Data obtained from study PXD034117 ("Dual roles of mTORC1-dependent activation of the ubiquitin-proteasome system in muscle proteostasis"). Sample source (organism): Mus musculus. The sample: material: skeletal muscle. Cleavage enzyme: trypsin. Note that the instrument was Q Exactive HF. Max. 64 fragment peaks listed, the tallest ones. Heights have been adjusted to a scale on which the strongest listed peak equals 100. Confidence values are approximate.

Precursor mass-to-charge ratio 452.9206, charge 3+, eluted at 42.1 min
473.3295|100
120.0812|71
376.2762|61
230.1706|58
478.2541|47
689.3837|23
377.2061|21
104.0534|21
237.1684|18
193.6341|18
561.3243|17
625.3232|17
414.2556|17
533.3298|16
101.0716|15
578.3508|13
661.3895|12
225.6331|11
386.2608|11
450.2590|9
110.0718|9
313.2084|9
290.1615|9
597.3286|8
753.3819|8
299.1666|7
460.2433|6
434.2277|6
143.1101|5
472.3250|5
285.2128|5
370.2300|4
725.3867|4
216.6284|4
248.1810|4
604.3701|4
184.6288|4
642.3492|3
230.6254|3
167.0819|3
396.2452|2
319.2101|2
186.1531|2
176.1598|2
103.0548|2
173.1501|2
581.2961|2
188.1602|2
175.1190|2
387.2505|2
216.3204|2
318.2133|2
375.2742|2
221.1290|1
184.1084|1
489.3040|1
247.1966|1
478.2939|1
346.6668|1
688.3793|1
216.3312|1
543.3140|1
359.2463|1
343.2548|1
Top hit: [+229.1629]-M[+15.9949]TFQMPK[+229.1629]
Match probability: 99%
Modifications: a TMT 6/10/11-plex tag on the N-terminus, oxidation on M1 and a TMT 6/10/11-plex tag on K7; Theoretical neutral mass: 1355.7347 Da; Mass error: +3.9 ppm; Bonds covered: 6 of 6; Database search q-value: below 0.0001; Protein match: Myozenin-1 (Myoz1, Q9JK37); Protein positions: 235-241; Species: Mus musculus; Measured neutral mass: 1355.740 Da; Order taken from the database: none
Interpreted peaks: 376.2762 is y1; 473.3295 is y2; 237.1684 is y2 2+; 604.3701 is y3; 377.2061 is b1; 478.2541 is b2; 625.3232 is b3; 753.3819 is b4; 359.2463 is y1-NH3; 414.2556 is b2-CH4SO; 460.2433 is b2-H2O; 561.3243 is b3-CH4SO; 689.3837 is b4-CH4SO; 450.2590 is a2; 597.3286 is a3; 725.3867 is a4; 101.0716 is imm. Q; 104.0534 is imm. M; 120.0812 is imm. F; 230.1706 is intact tag